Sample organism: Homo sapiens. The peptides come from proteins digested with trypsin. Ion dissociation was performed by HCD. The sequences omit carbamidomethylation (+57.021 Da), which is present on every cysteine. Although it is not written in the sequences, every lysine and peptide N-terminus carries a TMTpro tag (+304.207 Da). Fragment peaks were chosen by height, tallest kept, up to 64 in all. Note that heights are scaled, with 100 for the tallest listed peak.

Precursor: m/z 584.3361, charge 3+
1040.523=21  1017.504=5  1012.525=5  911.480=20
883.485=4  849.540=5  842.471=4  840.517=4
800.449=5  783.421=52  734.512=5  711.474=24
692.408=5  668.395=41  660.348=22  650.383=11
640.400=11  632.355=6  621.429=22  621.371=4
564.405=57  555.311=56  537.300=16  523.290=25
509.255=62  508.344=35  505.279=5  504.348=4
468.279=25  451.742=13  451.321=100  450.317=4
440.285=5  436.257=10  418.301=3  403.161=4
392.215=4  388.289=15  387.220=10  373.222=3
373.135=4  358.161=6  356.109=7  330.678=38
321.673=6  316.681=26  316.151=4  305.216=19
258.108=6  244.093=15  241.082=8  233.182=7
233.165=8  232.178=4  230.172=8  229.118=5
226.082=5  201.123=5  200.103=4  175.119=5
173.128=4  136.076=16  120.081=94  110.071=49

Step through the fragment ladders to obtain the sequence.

With m/z 584.3361 and charge 3+, the precursor has a neutral mass of 1749.986 Da.

y series, read from the C-terminus, beginning at water plus a proton (19.018):
y1 451.321: +432.303 = K(+304.21)
y2 508.344: +57.023 = G
y3 621.429: +113.085 = L/I
y4 734.512: +113.083 = L/I
y5 849.540: +115.028 = D
Step from the final y ion to the whole peptide (MH+): 901.45 = a gap, left open

b series, reading in from the N-terminus, initial value a proton (1.007):
b1 436.257: +435.250 = M with the terminal +304.21
b2 523.290: +87.033 = S
b3 660.348: +137.058 = H
b? 1017.504: +357.156 = a gap, left open

Joining the ladders at b 660.348 and y 849.540: 242.11 = perhaps E + L/I, or N + Q (order unknown)

So far the sequence reads MSH[242.11 Da]DLLGK, with masses in place of the unread parts. Mass does not tell L from I, so L stands for either.

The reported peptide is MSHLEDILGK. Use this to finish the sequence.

242.11: LE, 242.127 by calculation
Total: 1749.994 Da calculated, 1749.986 Da from the precursor.

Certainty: strong
Fragment annotation: H immonium (110.071); cleaved tag (305.216); b3-H2O++ (321.673); b3++ (330.678); int. LED (358.161); b4++ (387.220); b1 (436.257); y1 (451.321); b5++ (451.742); b2-H2O (505.279); y2 (508.344); b6++ (509.255); b2 (523.290); y3 (621.429); a3 (632.355); b3 (660.348); y4 (734.512); y5 (849.540); b6 (1017.504)
Apparently also in the isolation window: YSIDQEFLK, charge 3, m/z 584.33; its peaks: b2 (555.311); y2 (564.405); b3 (668.395); y3 (711.474); b4 (783.421); y4 (840.517); b5 (911.480); b6 (1040.523)